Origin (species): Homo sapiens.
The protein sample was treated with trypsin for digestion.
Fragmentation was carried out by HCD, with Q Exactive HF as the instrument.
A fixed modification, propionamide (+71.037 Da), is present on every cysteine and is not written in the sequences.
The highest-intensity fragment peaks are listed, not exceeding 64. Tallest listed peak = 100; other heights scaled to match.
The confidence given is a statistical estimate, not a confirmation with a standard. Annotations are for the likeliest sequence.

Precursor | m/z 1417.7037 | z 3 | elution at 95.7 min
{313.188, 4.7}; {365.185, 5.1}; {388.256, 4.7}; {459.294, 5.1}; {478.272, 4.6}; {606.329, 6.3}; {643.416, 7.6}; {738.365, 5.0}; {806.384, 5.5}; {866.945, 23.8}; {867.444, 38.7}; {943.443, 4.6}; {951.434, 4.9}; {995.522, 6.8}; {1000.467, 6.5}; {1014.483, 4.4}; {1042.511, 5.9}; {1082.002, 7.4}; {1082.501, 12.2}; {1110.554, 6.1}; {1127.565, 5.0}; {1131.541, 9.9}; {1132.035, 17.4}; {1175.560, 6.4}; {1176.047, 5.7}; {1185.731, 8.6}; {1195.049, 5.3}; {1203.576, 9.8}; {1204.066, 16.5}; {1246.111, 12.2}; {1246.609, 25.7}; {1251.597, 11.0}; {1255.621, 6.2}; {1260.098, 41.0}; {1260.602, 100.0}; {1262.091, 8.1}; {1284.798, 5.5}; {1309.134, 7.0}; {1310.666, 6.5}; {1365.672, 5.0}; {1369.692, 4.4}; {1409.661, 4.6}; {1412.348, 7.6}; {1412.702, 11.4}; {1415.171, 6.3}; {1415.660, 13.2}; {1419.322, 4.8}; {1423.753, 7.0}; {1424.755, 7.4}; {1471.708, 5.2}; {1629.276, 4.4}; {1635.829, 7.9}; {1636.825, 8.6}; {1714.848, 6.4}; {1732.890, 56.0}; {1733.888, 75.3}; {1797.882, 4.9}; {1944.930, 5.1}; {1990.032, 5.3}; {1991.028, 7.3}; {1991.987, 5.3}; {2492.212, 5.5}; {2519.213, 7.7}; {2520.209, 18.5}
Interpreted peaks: y3 = 365.185; y4 = 478.272; y5 = 606.329; b7 = 806.384; y15^2 = 866.945; y15^2 isotope = 867.444; b8 = 943.443; y8 = 995.522; b17^2 = 1000.467; b9 = 1042.511; b18^2 = 1082.002; b18^2 isotope = 1082.501; y9 = 1110.554; b19^2 = 1131.541; b19^2 isotope = 1132.035; b21-NH3^2 = 1195.049; b21^2 = 1203.576; b22-NH3^2 = 1251.597; b22^2 = 1260.098; b22^2 isotope = 1260.602; y11 = 1310.666; y12 = 1423.753; y12 isotope = 1424.755; y14 = 1635.829; y14 isotope = 1636.825; y15 = 1732.890; y15 isotope = 1733.888; y18 = 1990.032; y18 isotope = 1991.028; b22 = 2519.213; b22 isotope = 2520.209
Possible identities: {"KAESGWFHVEEDRNTNVYVSGLPPDITVDEFIQLMSK": "90%"}
Elemental formula: C190H288N48O61S | Theoretical neutral mass: 4250.0630 Da | Bonds covered: 16 of 36 | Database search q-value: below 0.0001 | Source protein: 17S U2 SnRNP complex component HTATSF1 (HTATSF1, O43719) | Location: 119-155 | Precursor neutral mass: 4250.089 Da | Order taken from the database: K1-F7, E10-V17, S20-G21, P24-D25, T27-V28, E30-I32, M35-K37